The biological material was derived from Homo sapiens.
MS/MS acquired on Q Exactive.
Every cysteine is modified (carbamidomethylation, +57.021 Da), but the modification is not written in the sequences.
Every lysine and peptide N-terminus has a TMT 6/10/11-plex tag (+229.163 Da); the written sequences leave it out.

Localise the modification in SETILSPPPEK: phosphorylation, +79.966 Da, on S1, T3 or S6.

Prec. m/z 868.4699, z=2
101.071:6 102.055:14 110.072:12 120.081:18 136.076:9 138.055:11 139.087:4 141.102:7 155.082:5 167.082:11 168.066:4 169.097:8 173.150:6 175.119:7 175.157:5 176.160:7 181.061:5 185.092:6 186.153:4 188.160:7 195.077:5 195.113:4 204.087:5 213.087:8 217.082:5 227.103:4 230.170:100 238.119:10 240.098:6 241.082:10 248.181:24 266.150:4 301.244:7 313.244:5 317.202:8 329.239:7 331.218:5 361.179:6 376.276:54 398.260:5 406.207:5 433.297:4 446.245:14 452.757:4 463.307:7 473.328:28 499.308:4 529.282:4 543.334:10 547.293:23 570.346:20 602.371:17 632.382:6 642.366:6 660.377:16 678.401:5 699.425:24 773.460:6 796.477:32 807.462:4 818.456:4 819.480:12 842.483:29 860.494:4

The signal assigned to b3 at 547.293, b4 at 660.377 and b5 at 773.460 is compatible with S6 and not with T3. For b2 at 446.245, b3 at 547.293 and b4 at 660.377, S6 gives a match and placement on S1 gives none. Site = S6; peptide = SETILS(+79.97)PPPEK.

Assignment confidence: firm
Marked peaks: 230.170 [whole tag], 376.276 [y1], 796.477 [y5], 842.483 [b6-H3PO4], 699.425 [y4], 547.293 [b3], 602.371 [y3], 660.377 [b4], 102.055 [immonium E], 446.245 [b2], 819.480 [precursor-H3PO4^2+], 317.202 [b1], 632.382 [a4], 773.460 [b5], 642.366 [b4-H2O], 529.282 [b3-H2O]